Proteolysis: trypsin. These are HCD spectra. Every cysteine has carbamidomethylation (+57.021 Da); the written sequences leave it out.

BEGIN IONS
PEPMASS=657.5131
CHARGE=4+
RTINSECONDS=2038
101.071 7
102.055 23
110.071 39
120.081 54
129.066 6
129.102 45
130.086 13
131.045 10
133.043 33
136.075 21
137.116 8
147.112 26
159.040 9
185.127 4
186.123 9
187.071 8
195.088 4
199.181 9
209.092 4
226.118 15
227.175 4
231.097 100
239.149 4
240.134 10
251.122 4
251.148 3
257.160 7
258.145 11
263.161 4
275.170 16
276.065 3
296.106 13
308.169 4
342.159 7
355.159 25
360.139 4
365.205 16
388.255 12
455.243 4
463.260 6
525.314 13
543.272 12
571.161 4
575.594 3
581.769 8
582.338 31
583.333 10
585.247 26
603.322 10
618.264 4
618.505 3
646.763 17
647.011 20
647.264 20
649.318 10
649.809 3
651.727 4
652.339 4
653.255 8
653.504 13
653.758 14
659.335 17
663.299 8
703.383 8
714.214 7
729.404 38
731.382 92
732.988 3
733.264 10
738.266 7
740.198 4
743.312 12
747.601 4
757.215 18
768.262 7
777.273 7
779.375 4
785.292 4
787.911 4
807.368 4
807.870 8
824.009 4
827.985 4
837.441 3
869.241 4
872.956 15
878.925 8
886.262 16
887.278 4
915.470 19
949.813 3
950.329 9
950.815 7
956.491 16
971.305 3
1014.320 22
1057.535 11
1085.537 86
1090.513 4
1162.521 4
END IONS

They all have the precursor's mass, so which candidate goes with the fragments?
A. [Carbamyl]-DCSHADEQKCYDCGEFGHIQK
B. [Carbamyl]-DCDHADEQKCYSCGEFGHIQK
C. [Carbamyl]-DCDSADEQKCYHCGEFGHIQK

Select B ([Carbamyl]-DCDHADEQKCYSCGEFGHIQK). Match counts for b and y ions: 11 for A, 22 for B and 11 for C.

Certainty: confident
Fragment matches: 101.071 [immonium Q], 102.055 [immonium E], 110.071 [immonium H], 120.081 [immonium F], 129.102 [y(1)-H2O], 130.086 [y(1)-NH3], 131.045 [a(1)], 133.043 [immonium C(cam)], 136.075 [immonium Y], 147.112 [y(1)], 159.040 [b(1)], 257.160 [y(2)-H2O], 258.145 [y(2)-NH3], 263.161 [y(4)(2+)], 275.170 [y(2)], 308.169 [int(GHI)], 365.205 [y(6)(2+)], 388.255 [y(3)], 455.243 [int(FGHI)], 525.314 [y(4)], 571.161 [b(4)], 581.769 [y(10)(2+)], 582.338 [y(5)], 651.727 [b(10)(2+)], 653.255 [p-NH3(4+)], 653.504 [p-NH3(4+) 13C], 653.758 [p-NH3(4+) 13C2], 663.299 [y(11)(2+)], 729.404 [y(6)], 733.264 [b(11)(2+)], 743.312 [y(12)(2+)], 757.215 [b(6)], 768.262 [b(12)-NH3(2+)], 807.368 [y(13)(2+)], 886.262 [b(7)], 915.470 [y(8)], 949.813 [b(15)(2+)], 1014.320 [b(8)], 1162.521 [y(10)]